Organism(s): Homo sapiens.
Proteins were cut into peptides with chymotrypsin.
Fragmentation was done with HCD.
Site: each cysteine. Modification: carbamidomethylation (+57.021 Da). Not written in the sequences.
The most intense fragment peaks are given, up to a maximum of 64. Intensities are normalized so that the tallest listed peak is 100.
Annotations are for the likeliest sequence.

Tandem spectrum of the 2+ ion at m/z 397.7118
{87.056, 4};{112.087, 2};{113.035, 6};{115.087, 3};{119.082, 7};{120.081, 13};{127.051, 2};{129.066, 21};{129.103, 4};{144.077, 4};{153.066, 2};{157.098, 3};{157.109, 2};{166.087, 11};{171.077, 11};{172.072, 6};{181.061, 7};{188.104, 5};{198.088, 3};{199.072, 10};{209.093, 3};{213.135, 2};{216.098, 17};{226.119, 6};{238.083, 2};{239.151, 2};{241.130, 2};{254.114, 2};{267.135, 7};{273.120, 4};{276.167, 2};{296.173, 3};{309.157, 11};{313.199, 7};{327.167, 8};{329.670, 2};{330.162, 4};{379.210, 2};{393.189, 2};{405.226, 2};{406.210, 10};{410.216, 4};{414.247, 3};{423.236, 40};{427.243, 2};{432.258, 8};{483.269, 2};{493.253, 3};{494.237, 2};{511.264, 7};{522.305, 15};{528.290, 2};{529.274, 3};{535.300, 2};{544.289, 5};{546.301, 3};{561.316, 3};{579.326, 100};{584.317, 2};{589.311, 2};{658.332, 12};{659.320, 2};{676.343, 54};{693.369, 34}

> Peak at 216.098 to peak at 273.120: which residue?
Gap of 57.022 observed, consistent with residue mass 57.021 for glycine (G).

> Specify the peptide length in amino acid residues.
Residues: 7.

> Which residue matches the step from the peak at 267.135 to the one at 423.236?
The step is 156.101; arginine (R) has residue mass 156.101 and matches it.

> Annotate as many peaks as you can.
mz,ion
87.056,imm(N)
112.087,imm(R-NH3)
120.081,imm(F)
129.103,int. GV-CO
144.077,int. NG-CO
157.098,int. GV
166.087,y1
172.072,int. NG
188.104,a2
198.088,b2-H2O
199.072,b2-NH3
216.098,b2
267.135,y2
273.120,b3
313.199,int. GVR
405.226,y3-H2O
406.210,y3-NH3
414.247,int. GVRT
423.236,y3
427.243,int. NGVR
511.264,b5-NH3
522.305,y4
528.290,b5
561.316,y5-H2O
579.326,y5
676.343,y6-NH3
693.369,y6

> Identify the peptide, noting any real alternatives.
TNGVRTF, probability 0.99

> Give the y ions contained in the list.
y1, y2, y3, y4, y5 and y6.